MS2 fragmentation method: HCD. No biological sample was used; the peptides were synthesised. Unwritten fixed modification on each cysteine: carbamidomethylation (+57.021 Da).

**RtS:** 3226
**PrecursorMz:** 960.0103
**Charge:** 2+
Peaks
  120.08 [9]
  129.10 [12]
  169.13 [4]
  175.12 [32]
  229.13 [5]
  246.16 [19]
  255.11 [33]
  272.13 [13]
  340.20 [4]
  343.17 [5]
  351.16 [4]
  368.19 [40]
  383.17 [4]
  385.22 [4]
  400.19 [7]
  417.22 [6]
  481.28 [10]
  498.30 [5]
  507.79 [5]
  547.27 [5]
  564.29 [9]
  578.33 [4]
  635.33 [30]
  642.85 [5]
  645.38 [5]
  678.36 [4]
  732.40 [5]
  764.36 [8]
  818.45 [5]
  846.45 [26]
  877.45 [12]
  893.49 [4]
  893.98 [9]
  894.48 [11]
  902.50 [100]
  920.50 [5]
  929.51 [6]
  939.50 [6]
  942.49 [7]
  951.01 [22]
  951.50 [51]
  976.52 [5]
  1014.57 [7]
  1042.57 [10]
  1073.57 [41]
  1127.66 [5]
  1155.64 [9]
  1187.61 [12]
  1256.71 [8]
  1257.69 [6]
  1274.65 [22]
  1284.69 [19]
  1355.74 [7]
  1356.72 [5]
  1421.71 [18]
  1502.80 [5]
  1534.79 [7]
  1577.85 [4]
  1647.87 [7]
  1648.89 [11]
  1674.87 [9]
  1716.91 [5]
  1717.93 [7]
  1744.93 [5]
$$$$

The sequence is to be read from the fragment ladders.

The precursor m/z of 960.0103 at charge 2+ translates to a neutral mass of 1918.006 Da.

y fragments, read from the C-terminus, starting with one water and one proton (19.018):
y1 175.12: +156.10 = R
y2 246.16: +71.04 = A
y4 417.22: +171.06 = a gap consistent with G + N
y5 564.29: +147.07 = F
y6 635.33: +71.04 = A
y7 764.36: +129.03 = E
y8 877.45: +113.09 = L/I
y9 976.52: +99.07 = V
y10 1073.57: +97.05 = P
y11 1187.61: +114.04 = N
y12 1274.65: +87.04 = S
y13 1421.71: +147.06 = F
y14 1534.79: +113.08 = L/I
y15 1647.87: +113.08 = L/I
Gap between the last y ion and the whole peptide (MH+): 271.14 = a gap consistent with D + R

b ladder from the N-terminus, baseline proton = 1.007:
b2 272.13: +271.12 = a gap consistent with D + R
b3 385.22: +113.09 = L/I
b4 498.30: +113.08 = L/I
b5 645.38: +147.08 = F
b6 732.40: +87.02 = S
b7 846.45: +114.05 = N
b9 1042.57: +196.12 = a gap consistent with P + V
b10 1155.64: +113.07 = L/I
b11 1284.69: +129.05 = E
b12 1355.74: +71.05 = A
b13 1502.80: +147.06 = F

Sequence with mass gaps: [gap 271.12]LLFSNPVLEAF[gap 171.06]AR. Mass does not tell L from I, so L stands for either.

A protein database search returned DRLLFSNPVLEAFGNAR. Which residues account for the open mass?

DR weighs 271.128, for the gap of 271.12.
GN weighs 171.064, for the gap of 171.06.
Its calculated mass is 1918.006 Da, and the precursor gives 1918.006.

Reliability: firm
Assigned peaks: y1 175.12 | y2 246.16 | y4 417.22 | y5 564.29 | y6 635.33 | y7 764.36 | y8 877.45 | y9 976.52 | y10 1073.57 | y11 1187.61 | y12 1274.65 | y13 1421.71 | y14 1534.79 | y15 1647.87 | y16++ 902.50 | b2 272.13 | b3 385.22 | b4 498.30 | b5 645.38 | b6 732.40 | b7 846.45 | b9 1042.57 | b10 1155.64 | b10++ 578.33 | b11 1284.69 | b11++ 642.85 | b12 1355.74 | b12++ 678.36 | b13 1502.80 | y2-NH3 229.13 | y3-NH3 343.17 | y4-NH3 400.19 | y5-NH3 547.27 | y16-H2O++ 893.49 | y16-NH3++ 893.98 | b2-NH3 255.11 | b3-NH3 368.19 | b4-NH3 481.28 | a7 818.45 | a9 1014.57 | a10 1127.66 | precursor-H2O++ 951.01 | precursor-NH3++ 951.50 | Imm-F 120.08 | y16-NH3++ M+1 894.48 | y15 M+1 1648.89